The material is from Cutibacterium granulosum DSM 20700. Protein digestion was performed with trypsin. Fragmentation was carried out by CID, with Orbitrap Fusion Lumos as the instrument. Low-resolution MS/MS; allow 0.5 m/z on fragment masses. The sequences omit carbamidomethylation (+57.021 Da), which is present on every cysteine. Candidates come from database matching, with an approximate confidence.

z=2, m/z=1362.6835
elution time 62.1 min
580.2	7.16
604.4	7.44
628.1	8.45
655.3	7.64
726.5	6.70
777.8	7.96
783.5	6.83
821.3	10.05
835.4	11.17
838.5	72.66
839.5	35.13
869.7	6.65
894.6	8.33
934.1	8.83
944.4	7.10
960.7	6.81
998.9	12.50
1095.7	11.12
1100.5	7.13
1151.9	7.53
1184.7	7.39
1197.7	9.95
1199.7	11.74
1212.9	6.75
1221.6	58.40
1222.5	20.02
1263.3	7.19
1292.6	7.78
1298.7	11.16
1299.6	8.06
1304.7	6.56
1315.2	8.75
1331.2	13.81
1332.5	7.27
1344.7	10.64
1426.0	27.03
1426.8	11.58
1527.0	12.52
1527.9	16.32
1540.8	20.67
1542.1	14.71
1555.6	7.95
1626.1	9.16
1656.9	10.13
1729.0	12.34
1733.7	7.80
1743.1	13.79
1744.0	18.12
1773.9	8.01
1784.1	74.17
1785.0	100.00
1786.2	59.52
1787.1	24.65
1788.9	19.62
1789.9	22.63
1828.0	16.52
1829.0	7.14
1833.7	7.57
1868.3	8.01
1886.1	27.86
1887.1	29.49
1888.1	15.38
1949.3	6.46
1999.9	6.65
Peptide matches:
1. AKEAIAAAGITADDLDVFIPHQAN[Deamidated]DR selected as M+1 | 35%
2. AKEAIAAAGITADDLDVFIPHQ[Deamidated]ANDR selected as M+1 | 10%
Neutral mass: 2723.352 Da (M+1 peak)
Ion assignments (top candidate): y5 at 604.4, y7 at 838.5, y10 at 1197.7, y12 at 1426.0, y13 at 1540.8, y16 at 1828.0, b7 at 655.3, b8 at 726.5, b9 at 783.5, b14 at 1298.7, b16 at 1527.0, b19 at 1886.1, y7 iso1 at 839.5, b14 iso1 at 1299.6, y12 iso1 at 1426.8, y16 iso1 at 1829.0, b19 iso1 at 1887.1